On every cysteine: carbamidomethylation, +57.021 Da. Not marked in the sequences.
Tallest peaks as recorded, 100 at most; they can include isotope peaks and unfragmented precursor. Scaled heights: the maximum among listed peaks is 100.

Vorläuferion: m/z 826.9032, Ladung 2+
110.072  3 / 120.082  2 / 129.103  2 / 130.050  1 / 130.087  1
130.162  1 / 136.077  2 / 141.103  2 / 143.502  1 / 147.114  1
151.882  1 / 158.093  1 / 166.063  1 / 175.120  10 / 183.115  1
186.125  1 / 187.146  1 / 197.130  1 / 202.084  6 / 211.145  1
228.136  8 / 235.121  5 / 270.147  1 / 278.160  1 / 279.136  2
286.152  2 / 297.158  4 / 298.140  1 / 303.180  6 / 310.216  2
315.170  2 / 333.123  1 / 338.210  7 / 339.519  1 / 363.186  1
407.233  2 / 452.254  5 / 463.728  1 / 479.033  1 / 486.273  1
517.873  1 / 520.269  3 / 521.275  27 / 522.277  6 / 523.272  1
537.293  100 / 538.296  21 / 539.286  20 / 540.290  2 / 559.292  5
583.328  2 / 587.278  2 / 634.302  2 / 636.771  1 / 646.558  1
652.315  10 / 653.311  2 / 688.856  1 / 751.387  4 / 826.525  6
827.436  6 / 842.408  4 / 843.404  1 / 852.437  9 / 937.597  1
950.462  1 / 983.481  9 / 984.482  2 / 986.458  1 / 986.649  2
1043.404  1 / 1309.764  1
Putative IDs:
  (pyro)-QLLNSMMTVDPHQR (confidence 99%)
Modified residues: cyclisation to pyroglutamate on the N-terminus
Molecular formula: C69H113N21O22S2
Organism: Homo sapiens
Observed mass: 1651.792 Da
Peak identities: 110.072 [immonium H], 158.093 [y1-NH3], 175.120 [y1], 197.130 [a2], 202.084 [internal NS], 228.136 [internal LN], 235.121 [internal PH], 286.152 [y2-NH3], 297.158 [internal LNS-H2O], 303.180 [y2], 310.216 [a3], 315.170 [internal LNS], 333.123 [internal NSM], 338.210 [b3], 452.254 [b4], 520.269 [y4-NH3], 521.275 [b5-H2O], 522.277 [b5-H2O isotope], 537.293 [y4], 538.296 [y4 isotope], 539.286 [b5], 540.290 [b5 isotope], 652.315 [y5], 751.387 [y6], 852.437 [y7], 983.481 [y8], 984.482 [y8 isotope]

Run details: Taxon: Homo sapiens. Protease used: trypsin. Peptides were fragmented with HCD.